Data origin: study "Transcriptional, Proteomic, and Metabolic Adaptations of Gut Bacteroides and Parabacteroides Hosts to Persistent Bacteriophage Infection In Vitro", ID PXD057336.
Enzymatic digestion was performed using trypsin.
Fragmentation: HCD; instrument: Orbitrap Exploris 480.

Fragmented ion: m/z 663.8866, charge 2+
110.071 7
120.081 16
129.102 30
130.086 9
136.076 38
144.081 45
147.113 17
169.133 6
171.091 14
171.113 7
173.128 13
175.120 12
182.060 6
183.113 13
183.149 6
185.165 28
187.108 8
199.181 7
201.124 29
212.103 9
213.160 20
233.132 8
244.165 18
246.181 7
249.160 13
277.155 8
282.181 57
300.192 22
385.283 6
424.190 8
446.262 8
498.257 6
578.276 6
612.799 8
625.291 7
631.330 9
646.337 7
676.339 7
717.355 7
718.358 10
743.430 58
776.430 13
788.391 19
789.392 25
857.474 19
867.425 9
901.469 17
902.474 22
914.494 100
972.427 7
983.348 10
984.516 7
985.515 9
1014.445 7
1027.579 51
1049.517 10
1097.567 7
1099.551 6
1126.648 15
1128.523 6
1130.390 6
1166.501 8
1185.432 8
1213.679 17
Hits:
1. ISVIGNPSLAEVK (prob. 0.99)
Molecular formula: C59H103N15O19
Precursor mass error: +2.4 ppm
Explained intensity: 53%
Bond coverage: 9 of 12
Observed mass: 1325.759 Da
Fragment assignments:
ion	m/z
y1-H2O	129.10
y1-NH3	130.09
y1	147.11
internal IG	171.11
a2	173.13
b2-H2O	183.11
internal VI-CO	185.17
internal SV	187.11
b2	201.12
internal NP	212.10
internal VI	213.16
y2	246.18
b3-H2O	282.18
b3	300.19
y4	446.26
internal PSLAE	498.26
y7	743.43
y8	857.47
y9	914.49
y10	1027.58
y11	1126.65
y12	1213.68
Another precursor seems to contribute: LYM[Oxidation]IADNDVVR, charge 2, m/z 662.83; its peaks: y1 175.12, b2 277.16, b3 424.19, y6 717.36, y7 788.39, y8 901.47